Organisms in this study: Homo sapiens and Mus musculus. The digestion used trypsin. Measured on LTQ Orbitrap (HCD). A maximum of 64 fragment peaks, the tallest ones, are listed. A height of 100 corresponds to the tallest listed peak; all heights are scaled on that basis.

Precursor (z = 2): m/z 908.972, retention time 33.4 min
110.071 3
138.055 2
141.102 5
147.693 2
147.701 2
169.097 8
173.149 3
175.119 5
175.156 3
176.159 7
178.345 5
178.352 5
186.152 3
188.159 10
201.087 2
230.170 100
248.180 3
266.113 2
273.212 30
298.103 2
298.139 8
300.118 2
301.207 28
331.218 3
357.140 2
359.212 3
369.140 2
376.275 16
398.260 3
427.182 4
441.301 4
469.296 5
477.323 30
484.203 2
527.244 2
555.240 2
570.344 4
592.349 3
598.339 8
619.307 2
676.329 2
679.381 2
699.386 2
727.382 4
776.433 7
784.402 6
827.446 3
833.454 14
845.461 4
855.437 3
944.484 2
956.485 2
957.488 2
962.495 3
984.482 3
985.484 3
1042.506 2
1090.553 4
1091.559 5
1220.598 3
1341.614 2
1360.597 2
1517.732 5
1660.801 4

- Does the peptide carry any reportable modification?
  Modified: yes (a TMT 6/10/11-plex tag on the N-terminus and a TMT 6/10/11-plex tag on K14).

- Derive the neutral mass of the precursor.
  1815.929 Da, obtained as 2 × (m/z − 1.00728).

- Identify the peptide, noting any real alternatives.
  (+229.16)-APAEEGAEGPSDTK(+229.16)
Probability: 99%

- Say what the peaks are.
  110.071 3 ?
138.055 2 ?
141.102 5 internal-PA-CO
147.693 2 ?
147.701 2 ?
169.097 8 internal-PA
173.149 3 ?
175.119 5 ?
175.156 3 ?
176.159 7 ?
178.345 5 ?
178.352 5 ?
186.152 3 ?
188.159 10 ?
201.087 2 internal-AE
230.170 100 intact tag
248.180 3 ?
266.113 2 ?
273.212 30 a1
298.103 2 ?
298.139 8 internal-PAE
300.118 2 internal-PSD
301.207 28 b1
331.218 3 ?
357.140 2 internal-GPSD
359.212 3 ?
369.140 2 ?
376.275 16 y1
398.260 3 b2
427.182 4 internal-PAEE
441.301 4 a3
469.296 5 b3
477.323 30 y2
484.203 2 internal-PAEEG
527.244 2 ?
555.240 2 internal-PAEEGA
570.344 4 a4
592.349 3 y3
598.339 8 b4
619.307 2 ?
676.329 2 ?
679.381 2 y4
699.386 2 a5
727.382 4 b5
776.433 7 y5
784.402 6 b6
827.446 3 a7
833.454 14 y6
845.461 4 ?
855.437 3 b7
944.484 2 y7-H2O
956.485 2 a8
957.488 2 ?
962.495 3 y7
984.482 3 b8
985.484 3 b8 isotope
1042.506 2 ?
1090.553 4 y9
1091.559 5 y9 isotope
1220.598 3 ?
1341.614 2 ?
1360.597 2 ?
1517.732 5 ?
1660.801 4 ?